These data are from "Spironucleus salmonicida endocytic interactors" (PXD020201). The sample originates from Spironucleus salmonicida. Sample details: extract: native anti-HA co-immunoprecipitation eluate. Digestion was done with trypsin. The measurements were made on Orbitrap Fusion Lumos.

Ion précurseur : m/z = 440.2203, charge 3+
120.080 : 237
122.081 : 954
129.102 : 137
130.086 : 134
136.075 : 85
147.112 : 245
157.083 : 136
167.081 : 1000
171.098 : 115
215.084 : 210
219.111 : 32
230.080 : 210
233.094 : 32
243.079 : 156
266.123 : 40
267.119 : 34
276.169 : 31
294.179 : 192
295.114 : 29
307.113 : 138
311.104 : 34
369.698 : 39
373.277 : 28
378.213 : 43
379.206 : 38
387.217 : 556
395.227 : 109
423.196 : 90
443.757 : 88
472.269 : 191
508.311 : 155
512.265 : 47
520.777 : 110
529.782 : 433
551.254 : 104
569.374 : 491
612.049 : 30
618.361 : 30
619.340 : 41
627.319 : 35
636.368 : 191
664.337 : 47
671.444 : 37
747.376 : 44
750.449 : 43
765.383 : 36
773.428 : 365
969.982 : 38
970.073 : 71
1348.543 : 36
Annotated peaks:
120.080 Imm-F
129.102 y1-H2O
130.086 y1-NH3
147.112 y1
233.094 a2
243.079 b2-H2O
266.123 internal HQ
276.169 y2-H2O
294.179 y2
378.213 y6-H2O²⁺
379.206 internal IHQ
387.217 y6²⁺
395.227 y3
423.196 internal DGIH
443.757 y7²⁺
472.269 y8²⁺
508.311 y4
520.777 y9-H2O²⁺
529.782 y9²⁺
618.361 y5-H2O
619.340 y5-NH3
636.368 y5
773.428 y6
Ranked matches:
- EMDGIHQLTFK	high
PTMs: none
Formula: C58H91N15O18S
Explained intensity: 47%
Bonds covered: 9 of 10
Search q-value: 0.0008
Species: Spironucleus salmonicida
Order not fixed by the main ion series: E1-M2